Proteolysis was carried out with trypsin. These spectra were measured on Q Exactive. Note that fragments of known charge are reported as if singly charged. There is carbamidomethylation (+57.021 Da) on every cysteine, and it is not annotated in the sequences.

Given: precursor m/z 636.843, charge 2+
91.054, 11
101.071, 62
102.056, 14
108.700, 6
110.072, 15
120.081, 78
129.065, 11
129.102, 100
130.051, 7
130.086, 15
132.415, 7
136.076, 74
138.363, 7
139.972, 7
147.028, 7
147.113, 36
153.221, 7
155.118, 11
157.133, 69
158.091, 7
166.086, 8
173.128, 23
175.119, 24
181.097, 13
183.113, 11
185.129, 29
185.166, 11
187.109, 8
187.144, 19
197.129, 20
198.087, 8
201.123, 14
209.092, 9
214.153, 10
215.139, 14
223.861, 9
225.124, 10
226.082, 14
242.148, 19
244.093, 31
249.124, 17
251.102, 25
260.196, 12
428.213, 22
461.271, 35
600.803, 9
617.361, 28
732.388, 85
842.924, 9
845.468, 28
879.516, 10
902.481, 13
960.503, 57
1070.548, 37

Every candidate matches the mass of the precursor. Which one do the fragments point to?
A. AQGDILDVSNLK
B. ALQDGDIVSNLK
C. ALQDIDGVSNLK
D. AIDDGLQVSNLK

C
Number of matched b and y ions: 3 for A, 7 for B, 9 for C and 4 for D.

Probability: 0.99
Annotated peaks: 101.071 Q immonium, 129.102 y(1)-H2O, 130.086 y(1)-NH3, 147.113 y(1), 157.133 a(2), 185.129 b(2), 260.196 y(2), 428.213 b(4), 461.271 y(4), 617.361 y(6), 732.388 y(7), 845.468 y(8), 960.503 y(9), 1070.548 y(10)-H2O